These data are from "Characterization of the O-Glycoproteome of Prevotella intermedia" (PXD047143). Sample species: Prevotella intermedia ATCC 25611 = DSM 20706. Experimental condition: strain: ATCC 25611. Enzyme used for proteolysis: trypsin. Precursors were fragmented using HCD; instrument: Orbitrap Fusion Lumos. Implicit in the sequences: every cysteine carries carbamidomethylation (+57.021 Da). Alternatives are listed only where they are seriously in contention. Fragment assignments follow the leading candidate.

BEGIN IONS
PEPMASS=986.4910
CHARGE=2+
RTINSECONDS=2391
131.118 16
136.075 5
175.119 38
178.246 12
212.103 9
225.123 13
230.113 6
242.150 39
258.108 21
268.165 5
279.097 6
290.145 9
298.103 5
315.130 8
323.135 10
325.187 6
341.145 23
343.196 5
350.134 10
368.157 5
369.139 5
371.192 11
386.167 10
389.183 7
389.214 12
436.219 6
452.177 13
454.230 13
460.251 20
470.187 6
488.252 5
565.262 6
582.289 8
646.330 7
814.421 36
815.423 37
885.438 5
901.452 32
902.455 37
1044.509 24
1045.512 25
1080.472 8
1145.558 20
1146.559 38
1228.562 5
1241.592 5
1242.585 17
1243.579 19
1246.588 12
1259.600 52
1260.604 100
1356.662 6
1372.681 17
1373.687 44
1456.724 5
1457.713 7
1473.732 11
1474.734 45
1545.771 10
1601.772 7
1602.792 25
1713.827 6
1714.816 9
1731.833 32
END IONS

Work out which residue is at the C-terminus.
Residue: arginine (R).

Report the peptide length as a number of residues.
A total of 18 residues.

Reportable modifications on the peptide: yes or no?
Yes, specifically methylation on E10.

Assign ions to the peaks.
m/z 175.119: y1
m/z 290.145: y2
m/z 389.214: y3
m/z 460.251: y4
m/z 646.330: y5
m/z 814.421: y7
m/z 901.452: y8
m/z 1044.509: y9
m/z 1145.558: y10
m/z 1259.600: y11
m/z 1372.681: y12
m/z 1473.732: y13
m/z 242.150: b2
m/z 371.192: b3
m/z 1241.592: y11-H2O
m/z 1242.585: y11-NH3
m/z 225.123: b2-NH3
m/z 582.289: b6-H2O
m/z 343.196: a3
m/z 212.103: int. GAT-H2O
m/z 230.113: int. GAT
m/z 258.108: int. EGA
m/z 315.130: int. QEG
m/z 386.167: int. QEGA
m/z 815.423: y7 isotope
m/z 1045.512: y9 isotope
m/z 1243.579: y11-NH3 isotope

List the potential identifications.
1. IQEGATINTE[Methyl]SPAWAVDR, probability 90%

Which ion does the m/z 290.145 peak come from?
The identity of the m/z 290.145 peak is y2: the last 2 residues (DR), charge 1+.

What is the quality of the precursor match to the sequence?
Calculated m/z 986.4922 implies an error of -1.2 ppm.

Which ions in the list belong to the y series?
y1, y2, y3, y4, y5, y7, y8, y9, y10, y11, y12 and y13.

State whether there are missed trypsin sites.
None were missed.